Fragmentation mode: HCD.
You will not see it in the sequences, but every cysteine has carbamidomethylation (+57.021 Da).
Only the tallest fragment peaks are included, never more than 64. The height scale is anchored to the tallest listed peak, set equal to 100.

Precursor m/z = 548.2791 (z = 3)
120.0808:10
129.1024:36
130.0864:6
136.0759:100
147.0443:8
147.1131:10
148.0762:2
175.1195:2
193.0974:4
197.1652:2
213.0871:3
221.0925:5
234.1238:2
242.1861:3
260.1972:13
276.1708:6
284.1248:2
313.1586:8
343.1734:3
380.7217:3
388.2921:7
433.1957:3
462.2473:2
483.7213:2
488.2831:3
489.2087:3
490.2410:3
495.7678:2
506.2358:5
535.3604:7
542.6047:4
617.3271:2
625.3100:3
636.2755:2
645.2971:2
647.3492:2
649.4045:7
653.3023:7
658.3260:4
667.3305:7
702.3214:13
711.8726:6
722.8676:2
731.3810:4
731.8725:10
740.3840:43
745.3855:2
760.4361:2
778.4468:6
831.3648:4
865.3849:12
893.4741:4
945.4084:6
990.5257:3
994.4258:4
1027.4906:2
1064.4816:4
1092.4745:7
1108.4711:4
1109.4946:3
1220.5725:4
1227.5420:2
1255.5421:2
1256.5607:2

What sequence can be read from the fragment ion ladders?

The 3+ precursor ion, m/z 548.2791, has neutral mass 1641.815 Da.

The y ions, taken from the C-terminus, build up from water plus a proton (19.018):
y1 147.1131: +128.0953 = K
y2 260.1972: +113.0841 = L/I
y3 388.2921: +128.0949 = K
y4 535.3604: +147.0683 = F
y5 649.4045: +114.0441 = N
y6 778.4468: +129.0423 = E
y7 893.4741: +115.0273 = D
y8 990.5257: +97.0516 = P
Delta mass, final y ion to intact peptide (MH+): 652.30 = an unresolved gap

b series read N-terminus first; origin at a proton (1.007):
b2 221.0925: +220.0852 = possibly G + Y (order not shown)
b4 506.2358: +285.1433 = possibly E + R, or V + W (order not shown)
b5 653.3023: +147.0665 = F
b7 865.3849: +212.0826 = possibly D + P (order not shown)
b8 994.4258: +129.0409 = E
b9 1108.4711: +114.0453 = N
b10 1255.5421: +147.0710 = F
Spacing between the final b ion and MH+ minus water: 369.27 = an unresolved gap

The steps fix [220.0852][285.1433]FPDENFKLK, where a mass stands for residues that they leave open. I and L are not distinguished.

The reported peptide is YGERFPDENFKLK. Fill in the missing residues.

- YG: calculated 220.085, observed 220.0852
- ER: calculated 285.144, observed 285.1433
Total: 1641.815 Da calculated, 1641.815 Da from the precursor.

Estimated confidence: 99%
Assigned peaks: 120.0808: imm(F) | 129.1024: y1-H2O | 130.0864: y1-NH3 | 136.0759: imm(Y) | 147.1131: y1 | 193.0974: a2 | 213.0871: PD internal | 221.0925: b2 | 242.1861: y2-H2O | 260.1972: y2 | 276.1708: FK internal | 343.1734: GER internal | 380.7217: y6-H2O++ | 388.2921: y3 | 433.1957: b7++ | 489.2087: b4-NH3 | 490.2410: GERF internal | 495.7678: y8++ | 506.2358: b4 | 535.3604: y4 | 542.6047: parent-NH3+++ | 625.3100: a5 | 636.2755: b5-NH3 | 647.3492: y10++ | 649.4045: y5 | 653.3023: b5 | 711.8726: y11++ | 731.3810: y12-H2O++ | 731.8725: y12-NH3++ | 740.3840: y12++ | 760.4361: y6-H2O | 778.4468: y6 | 865.3849: b7 | 893.4741: y7 | 990.5257: y8 | 994.4258: b8 | 1108.4711: b9 | 1227.5420: a10 | 1255.5421: b10